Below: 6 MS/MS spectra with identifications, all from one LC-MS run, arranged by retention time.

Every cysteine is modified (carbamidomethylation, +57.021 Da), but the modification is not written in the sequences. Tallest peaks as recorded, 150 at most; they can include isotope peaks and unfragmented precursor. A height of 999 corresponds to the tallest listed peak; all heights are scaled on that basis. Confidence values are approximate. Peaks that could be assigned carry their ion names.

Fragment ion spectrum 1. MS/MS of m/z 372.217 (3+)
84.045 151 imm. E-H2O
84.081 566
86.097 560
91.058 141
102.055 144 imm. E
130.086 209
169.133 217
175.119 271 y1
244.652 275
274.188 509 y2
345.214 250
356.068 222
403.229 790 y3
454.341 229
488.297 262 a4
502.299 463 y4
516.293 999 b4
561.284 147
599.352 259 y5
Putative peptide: YRPVPVEVR
How sure: very high, 99%
Other candidates: none
Explained intensity: 58%
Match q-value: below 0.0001

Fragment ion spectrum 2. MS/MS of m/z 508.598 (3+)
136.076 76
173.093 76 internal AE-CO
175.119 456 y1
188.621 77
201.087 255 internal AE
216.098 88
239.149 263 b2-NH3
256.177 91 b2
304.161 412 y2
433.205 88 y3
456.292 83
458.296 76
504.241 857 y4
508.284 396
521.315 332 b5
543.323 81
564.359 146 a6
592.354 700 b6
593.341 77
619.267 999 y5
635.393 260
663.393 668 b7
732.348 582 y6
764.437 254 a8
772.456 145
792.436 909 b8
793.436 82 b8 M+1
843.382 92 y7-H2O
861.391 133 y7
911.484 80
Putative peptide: VRPPAAAELDAEER
How sure: very high, 99%
Other candidates: none
Explained intensity: 84%
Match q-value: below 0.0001

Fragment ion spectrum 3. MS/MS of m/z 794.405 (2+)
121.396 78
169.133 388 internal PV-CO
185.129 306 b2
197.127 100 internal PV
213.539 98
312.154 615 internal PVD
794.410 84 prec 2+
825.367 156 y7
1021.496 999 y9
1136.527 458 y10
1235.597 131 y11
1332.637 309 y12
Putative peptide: IAAPVDPVYETAEGR
How sure: high, 90%
Other candidates: none
Explained intensity: 95%
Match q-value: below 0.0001

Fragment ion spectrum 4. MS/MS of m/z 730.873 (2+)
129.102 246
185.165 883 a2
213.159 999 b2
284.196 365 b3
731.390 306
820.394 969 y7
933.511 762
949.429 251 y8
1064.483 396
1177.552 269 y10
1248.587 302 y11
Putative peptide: VLALDEPTFGQDR
How sure: high, 90%
Other candidates: none
Explained intensity: 70%
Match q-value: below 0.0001

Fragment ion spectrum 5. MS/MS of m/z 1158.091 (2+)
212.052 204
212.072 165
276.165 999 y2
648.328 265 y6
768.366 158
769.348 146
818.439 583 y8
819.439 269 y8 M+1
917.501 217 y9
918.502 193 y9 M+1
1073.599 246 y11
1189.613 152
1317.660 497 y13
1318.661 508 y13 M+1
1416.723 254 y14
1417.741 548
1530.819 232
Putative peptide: ANASLDDVLVEDGVVGISGIDTR
How sure: high, 90%
Other candidates: none
Explained intensity: 72%
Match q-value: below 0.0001
Source protein: Carbamoyl phosphate synthase small chain (carA, A0A4Y4B5E5)

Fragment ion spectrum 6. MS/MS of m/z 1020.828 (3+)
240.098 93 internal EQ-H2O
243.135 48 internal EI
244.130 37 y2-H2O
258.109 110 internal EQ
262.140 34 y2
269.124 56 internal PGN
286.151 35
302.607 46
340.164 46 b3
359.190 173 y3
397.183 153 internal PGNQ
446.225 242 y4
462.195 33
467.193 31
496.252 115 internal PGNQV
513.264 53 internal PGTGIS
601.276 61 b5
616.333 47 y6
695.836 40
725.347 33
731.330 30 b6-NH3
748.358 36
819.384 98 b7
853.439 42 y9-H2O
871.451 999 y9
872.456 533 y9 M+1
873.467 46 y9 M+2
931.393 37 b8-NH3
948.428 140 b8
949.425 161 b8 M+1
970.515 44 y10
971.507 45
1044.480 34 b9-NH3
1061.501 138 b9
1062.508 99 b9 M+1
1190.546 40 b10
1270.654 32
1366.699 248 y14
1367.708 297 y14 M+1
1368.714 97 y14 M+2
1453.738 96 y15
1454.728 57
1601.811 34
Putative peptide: NPQNFFAEIEQAAFSPGNQVPGTGISPDK
How sure: very high, 99%
Other candidates: none
Explained intensity: 91%
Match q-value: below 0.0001
Source protein: Catalase (NMQ05_17620, A0ACD4B5A3)

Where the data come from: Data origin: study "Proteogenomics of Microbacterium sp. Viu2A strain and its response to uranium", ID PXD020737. Biological source: Microbacterium sp. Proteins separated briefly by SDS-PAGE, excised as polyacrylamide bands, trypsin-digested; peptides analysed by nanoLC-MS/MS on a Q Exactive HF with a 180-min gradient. enzyme=trypsin. The instrument in this experiment was Q Exactive HF.